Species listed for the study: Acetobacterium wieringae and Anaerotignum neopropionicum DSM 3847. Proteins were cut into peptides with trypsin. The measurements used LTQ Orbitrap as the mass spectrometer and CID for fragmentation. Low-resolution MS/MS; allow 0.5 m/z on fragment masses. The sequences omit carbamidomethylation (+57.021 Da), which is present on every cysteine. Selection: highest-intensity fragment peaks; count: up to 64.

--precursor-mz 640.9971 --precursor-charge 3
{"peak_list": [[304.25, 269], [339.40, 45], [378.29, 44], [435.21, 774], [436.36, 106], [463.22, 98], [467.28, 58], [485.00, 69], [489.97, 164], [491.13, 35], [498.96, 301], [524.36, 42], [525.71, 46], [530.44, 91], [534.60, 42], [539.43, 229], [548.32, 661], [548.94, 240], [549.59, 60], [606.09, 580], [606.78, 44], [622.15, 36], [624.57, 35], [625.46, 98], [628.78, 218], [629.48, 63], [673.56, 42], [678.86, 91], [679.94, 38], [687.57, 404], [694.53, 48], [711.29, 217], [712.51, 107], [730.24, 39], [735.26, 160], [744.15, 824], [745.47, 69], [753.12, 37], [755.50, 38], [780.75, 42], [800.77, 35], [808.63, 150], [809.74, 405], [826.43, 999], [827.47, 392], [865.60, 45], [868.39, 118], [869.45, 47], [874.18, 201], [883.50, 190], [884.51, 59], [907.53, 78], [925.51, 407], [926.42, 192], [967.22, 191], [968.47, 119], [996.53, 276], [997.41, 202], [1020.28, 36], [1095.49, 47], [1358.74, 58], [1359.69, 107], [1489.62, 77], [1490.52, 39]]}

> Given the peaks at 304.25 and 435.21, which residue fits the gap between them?
The two peaks differ by 130.96; this matches methionine (M), residue mass 131.04.

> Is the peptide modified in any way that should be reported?
No, none to report.

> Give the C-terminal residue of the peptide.
R = arginine.

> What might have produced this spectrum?
KPIQTADEIVDYLMER
Confidence in the match: 99%

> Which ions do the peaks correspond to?
304.25: y2, 339.40: b3, 435.21: y3, 436.36: y3 13C, 463.22: y7^2, 467.28: b4, 489.97: b9-18^2, 498.96: b9^2, 539.43: b10-18^2, 548.32: y4, 606.09: b11^2, 687.57: b12^2, 711.29: y5, 735.26: b13-18^2 or b13-17^2, 744.15: b13^2, 809.74: b14^2, 826.43: y6, 827.47: y6 13C, 874.18: b15^2, 883.50: b8, 884.51: b8 13C, 907.53: y7-18, 925.51: y7, 926.42: y7 13C, 996.53: b9, 997.41: b9 13C

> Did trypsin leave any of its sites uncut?
It has none.

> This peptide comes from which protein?
phosphoenolpyruvate--glycerone phosphotransferase (dhaK_1, A0A1F2PKU9, Acetobacterium wieringae), residues 226 to 241.